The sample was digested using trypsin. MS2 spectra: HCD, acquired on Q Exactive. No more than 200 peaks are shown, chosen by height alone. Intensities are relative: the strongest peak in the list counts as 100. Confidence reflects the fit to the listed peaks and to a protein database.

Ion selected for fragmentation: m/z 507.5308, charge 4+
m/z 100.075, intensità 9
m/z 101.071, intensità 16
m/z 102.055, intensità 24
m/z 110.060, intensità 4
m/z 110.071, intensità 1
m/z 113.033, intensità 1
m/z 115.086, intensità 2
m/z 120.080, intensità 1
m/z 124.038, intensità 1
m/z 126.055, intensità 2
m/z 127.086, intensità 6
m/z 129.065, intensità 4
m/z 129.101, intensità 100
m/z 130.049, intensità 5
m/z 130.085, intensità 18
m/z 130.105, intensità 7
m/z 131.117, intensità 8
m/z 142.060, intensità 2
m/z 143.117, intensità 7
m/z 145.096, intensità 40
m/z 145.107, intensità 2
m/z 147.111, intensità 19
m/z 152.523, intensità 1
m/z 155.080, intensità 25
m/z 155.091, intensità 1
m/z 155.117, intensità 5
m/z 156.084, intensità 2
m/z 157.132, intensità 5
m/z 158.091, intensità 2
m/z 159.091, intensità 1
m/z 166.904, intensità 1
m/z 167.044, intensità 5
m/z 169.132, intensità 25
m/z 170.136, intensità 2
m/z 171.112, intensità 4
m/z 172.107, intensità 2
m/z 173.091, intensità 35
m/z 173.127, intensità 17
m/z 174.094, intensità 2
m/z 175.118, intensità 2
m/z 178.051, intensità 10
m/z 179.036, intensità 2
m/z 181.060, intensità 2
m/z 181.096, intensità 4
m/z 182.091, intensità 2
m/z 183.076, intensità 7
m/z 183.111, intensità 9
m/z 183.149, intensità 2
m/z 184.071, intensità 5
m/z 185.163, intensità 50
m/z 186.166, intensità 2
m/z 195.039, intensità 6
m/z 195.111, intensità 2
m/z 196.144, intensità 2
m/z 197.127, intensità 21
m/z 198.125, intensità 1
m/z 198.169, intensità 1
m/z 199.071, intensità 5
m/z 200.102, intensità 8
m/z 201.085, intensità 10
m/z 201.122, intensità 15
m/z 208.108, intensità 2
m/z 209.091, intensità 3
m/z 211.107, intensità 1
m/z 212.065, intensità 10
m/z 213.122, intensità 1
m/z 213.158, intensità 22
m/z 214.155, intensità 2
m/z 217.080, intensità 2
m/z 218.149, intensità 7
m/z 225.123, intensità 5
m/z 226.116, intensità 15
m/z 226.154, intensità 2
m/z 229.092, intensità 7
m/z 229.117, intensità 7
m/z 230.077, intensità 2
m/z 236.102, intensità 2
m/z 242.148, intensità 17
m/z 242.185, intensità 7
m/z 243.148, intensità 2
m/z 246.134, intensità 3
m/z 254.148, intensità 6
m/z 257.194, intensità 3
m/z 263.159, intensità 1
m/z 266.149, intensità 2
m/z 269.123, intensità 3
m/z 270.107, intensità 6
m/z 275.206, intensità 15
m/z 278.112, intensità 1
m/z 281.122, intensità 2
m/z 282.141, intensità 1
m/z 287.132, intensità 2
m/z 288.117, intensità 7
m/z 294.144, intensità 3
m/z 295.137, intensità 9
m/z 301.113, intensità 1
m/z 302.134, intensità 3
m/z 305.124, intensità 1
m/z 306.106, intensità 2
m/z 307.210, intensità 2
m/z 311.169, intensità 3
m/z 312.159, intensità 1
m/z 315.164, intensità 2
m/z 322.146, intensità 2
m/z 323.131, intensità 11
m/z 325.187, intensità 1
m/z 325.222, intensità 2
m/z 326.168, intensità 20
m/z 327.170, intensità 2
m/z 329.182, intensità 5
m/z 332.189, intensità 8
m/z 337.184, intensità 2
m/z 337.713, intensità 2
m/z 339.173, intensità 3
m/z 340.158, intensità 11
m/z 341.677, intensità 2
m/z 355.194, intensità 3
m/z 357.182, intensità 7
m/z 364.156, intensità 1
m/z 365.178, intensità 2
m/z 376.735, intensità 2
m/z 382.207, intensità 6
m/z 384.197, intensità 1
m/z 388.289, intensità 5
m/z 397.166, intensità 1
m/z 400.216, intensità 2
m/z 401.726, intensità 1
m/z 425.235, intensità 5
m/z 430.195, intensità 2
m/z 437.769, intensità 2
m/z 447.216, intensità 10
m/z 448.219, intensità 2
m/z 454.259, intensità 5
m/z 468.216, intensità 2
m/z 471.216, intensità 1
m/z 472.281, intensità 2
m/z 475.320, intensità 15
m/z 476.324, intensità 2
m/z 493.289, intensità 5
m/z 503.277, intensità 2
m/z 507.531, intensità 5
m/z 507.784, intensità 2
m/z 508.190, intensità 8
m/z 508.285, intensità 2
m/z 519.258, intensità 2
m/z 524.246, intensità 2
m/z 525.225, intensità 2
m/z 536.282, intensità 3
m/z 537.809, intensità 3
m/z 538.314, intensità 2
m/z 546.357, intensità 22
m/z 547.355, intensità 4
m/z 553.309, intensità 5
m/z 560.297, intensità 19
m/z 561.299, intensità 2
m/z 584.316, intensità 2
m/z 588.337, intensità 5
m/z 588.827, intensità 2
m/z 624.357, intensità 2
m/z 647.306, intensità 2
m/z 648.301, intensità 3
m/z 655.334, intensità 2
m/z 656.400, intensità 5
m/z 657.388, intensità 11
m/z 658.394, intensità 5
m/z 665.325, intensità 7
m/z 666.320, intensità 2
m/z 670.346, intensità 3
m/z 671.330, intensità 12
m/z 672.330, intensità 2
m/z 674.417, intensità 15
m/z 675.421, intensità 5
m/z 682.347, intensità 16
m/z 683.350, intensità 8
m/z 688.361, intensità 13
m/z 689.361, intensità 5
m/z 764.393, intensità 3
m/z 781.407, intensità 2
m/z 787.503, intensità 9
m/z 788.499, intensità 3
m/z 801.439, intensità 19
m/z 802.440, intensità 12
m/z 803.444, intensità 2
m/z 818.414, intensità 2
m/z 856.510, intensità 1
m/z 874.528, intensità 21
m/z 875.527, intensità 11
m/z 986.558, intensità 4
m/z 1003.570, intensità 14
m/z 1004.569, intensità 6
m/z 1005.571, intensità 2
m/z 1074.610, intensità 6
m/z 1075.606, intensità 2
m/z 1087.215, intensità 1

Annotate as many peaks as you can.
y1-H2O at 129.10, imm(E) at 102.06, y5 at 546.36, y8 at 874.53, int(PVE) at 326.17, y1 at 147.11, y1-NH3 at 130.09, b6 at 682.35, imm(Q) at 101.07, y2 at 275.21, y4 at 475.32, y6 at 674.42, y9 at 1003.57, y6-NH3 at 657.39, y8 M+1 at 875.53, b3-NH3 at 340.16, b2-NH3 at 212.07, y7 at 787.50, b6 M+1 at 683.35, int(AES) at 288.12, b6-NH3 at 665.33, b3 at 357.18, b2 at 229.09, y1-H2O M+1 at 130.11, int(AES-H2O) at 270.11, y9 M+1 at 1004.57, y10 at 1074.61, b7-H2O^2 at 382.21, y3 at 388.29, p^4 at 507.53, b5 at 553.31, int(SLQ) at 329.18, y11^2 at 588.34, y6-NH3 M+1 at 658.39, y9-H2O^2 at 493.29, y6 M+1 at 675.42, y6-H2O at 656.40, int(PVEV) at 425.24, y9-NH3 at 986.56, y2-H2O at 257.19, b5-NH3 at 536.28, b7-NH3 at 764.39, b3-H2O at 339.17, int(SLQ-H2O) at 311.17, int(QAS-H2O) at 269.12, int(TAE) at 302.13, y10^2 at 537.81, y7 M+1 at 788.50, int(PVE) M+1 at 327.17, p^4 M+1 at 507.78, y10 M+1 at 1075.61, int(KPV) at 325.22, y9 M+2 at 1005.57, y6^2 at 337.71, y8^2 at 437.77, y10^2 M+1 at 538.31, b7 at 781.41, int(SLQA) at 400.22, p-NH3^4 at 503.28, y4 M+1 at 476.32, b6^2 at 341.68, int(QAS) at 287.13, y8-H2O at 856.51

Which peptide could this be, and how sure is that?
NNKPVEVATAESLQASLKK, 99%
Probably co-isolated: LVLQIDNAK (2+), giving b2 at 213.16, y2 at 218.15, y3 at 332.19, y4 at 447.22, y5 at 560.30, y6 at 688.36, y7 at 801.44